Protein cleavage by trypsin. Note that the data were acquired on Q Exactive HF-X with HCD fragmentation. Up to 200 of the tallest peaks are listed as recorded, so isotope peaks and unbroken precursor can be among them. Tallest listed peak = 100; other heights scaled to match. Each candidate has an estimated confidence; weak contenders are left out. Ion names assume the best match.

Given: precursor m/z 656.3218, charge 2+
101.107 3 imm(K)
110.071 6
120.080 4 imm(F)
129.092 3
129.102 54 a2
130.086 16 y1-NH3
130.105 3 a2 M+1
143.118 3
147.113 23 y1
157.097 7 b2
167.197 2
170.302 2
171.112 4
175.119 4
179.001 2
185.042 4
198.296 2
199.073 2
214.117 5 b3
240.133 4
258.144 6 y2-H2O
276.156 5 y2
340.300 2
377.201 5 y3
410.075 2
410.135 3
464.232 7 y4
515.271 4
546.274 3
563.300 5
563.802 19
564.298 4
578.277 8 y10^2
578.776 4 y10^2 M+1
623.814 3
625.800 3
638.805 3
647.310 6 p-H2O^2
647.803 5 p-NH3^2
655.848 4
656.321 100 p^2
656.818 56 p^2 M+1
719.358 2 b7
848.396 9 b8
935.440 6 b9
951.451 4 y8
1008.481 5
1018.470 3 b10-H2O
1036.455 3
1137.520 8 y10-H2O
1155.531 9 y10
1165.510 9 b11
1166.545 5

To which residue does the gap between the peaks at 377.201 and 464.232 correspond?
The gap comes to 87.031. The residue that fits is serine (S), residue mass 87.032.

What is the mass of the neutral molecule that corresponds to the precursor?
Subtract 1.00728 from the m/z and multiply the result by 2: 1310.629 Da.

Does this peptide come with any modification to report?
The answer is no.

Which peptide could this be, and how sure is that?
GVGFARMESTEK [99%]

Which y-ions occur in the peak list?
y1, y2, y3, y4, y8 and y10.